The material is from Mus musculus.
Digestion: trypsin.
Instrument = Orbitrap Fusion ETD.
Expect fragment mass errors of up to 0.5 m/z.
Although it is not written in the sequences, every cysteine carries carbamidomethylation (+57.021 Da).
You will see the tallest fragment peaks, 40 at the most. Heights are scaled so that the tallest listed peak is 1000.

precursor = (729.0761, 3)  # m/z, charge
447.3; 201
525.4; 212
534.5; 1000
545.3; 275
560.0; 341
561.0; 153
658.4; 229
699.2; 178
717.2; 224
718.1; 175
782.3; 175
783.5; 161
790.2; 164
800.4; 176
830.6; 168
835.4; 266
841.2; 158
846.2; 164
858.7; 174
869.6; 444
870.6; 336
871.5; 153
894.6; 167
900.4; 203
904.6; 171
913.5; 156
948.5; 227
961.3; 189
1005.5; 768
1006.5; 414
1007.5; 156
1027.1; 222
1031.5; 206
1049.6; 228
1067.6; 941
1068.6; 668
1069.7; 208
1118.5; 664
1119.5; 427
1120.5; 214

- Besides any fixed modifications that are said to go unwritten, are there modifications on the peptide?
  No modification to report.

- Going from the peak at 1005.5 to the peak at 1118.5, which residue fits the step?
  With a residue mass of 113.1, leucine or isoleucine (L/I) matches the gap of 113.0.

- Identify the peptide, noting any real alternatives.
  {"VFLSCEVIGIPTPVLIWNK": "very high"}

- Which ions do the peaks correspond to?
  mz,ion
447.3,y3 or b4
525.4,y9-H2O^2
534.5,y9^2
560.0,b10^2
790.2,y14^2
835.4,b7
869.6,y7
904.6,y16-H2O^2
913.5,y16^2
948.5,b8
1005.5,b9
1006.5,b9 iso1
1049.6,y9-H2O
1067.6,y9
1068.6,y9 iso1
1118.5,b10
1119.5,b10 iso1

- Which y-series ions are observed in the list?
  y7, y9, y14 and y16.

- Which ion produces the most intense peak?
  It is y9^2 at m/z 534.5: the last 9 residues (PTPVLIWNK), charge 2+.

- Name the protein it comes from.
  Insulin-like growth factor-binding protein 7 (Igfbp7, Q61581), residues 176 to 194.